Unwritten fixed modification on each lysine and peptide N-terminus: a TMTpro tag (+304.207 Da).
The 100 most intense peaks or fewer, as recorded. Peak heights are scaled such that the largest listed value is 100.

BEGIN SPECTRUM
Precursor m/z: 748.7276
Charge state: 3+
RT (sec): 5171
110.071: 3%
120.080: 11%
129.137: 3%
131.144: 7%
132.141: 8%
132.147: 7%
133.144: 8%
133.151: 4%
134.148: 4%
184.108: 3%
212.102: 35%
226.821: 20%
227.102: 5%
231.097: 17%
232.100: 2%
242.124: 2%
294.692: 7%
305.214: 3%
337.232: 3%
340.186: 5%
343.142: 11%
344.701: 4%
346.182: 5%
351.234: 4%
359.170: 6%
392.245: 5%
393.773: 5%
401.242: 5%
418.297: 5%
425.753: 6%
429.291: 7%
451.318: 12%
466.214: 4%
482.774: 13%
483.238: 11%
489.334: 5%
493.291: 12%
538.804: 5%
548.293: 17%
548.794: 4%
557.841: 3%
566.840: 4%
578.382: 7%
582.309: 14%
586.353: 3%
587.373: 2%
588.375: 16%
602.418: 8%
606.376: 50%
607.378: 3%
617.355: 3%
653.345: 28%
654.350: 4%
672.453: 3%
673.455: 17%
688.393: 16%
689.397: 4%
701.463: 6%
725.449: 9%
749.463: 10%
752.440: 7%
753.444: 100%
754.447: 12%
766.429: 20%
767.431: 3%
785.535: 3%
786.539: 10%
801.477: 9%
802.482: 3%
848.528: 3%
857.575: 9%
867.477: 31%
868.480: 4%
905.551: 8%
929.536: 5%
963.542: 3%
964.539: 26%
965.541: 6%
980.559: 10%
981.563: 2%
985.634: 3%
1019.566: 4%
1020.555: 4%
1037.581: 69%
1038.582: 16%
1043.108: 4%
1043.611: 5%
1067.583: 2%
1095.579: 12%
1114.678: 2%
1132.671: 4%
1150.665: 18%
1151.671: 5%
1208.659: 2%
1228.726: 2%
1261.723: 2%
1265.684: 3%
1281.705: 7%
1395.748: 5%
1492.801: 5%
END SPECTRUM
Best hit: SPAGAIQFEAVDAPEIIPD (0.90)
PTMs: only the fixed ones
Elemental formula: C95[13C]7H159N21[15N]2O33
Share of listed intensity explained: 13%
Cleavages seen: 6 of 18
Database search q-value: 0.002
Peptide ends: one end was not made by the enzyme
Stretches of unproven order: P2-G4, F8-I17, P18-D19
Peak labels: 231.097: y2; 392.245: b1; 617.355: b4; 688.393: b5; 801.477: b6; 929.536: b7; 120.080: imm F; 305.214: cleaved tag; 129.137: reporter ion; 131.144: reporter ion; 132.141: reporter ion; 132.147: reporter ion; 133.144: reporter ion; 133.151: reporter ion; 134.148: reporter ion; 232.100: y2 iso1; 689.397: b5 iso1; 802.482: b6 iso1

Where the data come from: The proteins were cleaved with trypsin. Which instrument? Orbitrap Fusion Lumos.